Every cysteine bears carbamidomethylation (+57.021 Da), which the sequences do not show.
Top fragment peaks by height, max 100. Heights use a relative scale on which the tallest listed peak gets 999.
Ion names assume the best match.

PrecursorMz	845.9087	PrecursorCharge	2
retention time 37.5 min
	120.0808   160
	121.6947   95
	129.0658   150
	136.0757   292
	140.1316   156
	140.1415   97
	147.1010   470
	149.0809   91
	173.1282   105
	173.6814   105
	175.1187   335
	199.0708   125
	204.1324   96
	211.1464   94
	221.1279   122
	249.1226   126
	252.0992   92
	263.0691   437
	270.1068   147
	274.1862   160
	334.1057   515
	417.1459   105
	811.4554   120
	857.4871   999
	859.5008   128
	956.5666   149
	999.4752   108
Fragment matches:
175.1187	y(1) +R
274.1862	y(2) +V
857.4871	y(7)
263.0691	b(2) +M[Oxidation]D
334.1057	b(3) +A
199.0708	b(2)-CH4SO
270.1068	b(3)-CH4SO
417.1459	b(4)-H2O
120.0808	immonium F
Best hit: M[Oxidation]DATANDVPPLFEVR
Match probability: 0.90
Other contenders: none close
Mods: oxidation on M1
Monoisotopic mass: 1689.8032 Da
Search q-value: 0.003
Neutral mass: 1689.803 Da
Residues whose order the peaks leave open: M1-D2, T4-V8, P9-E13

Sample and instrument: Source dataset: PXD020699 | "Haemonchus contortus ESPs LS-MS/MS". Sampled organism(s): Haemonchus contortus. Recorded for this sample: material: excretory-secretory products. Proteins were cut into peptides with trypsin. Acquired on Q Exactive with HCD.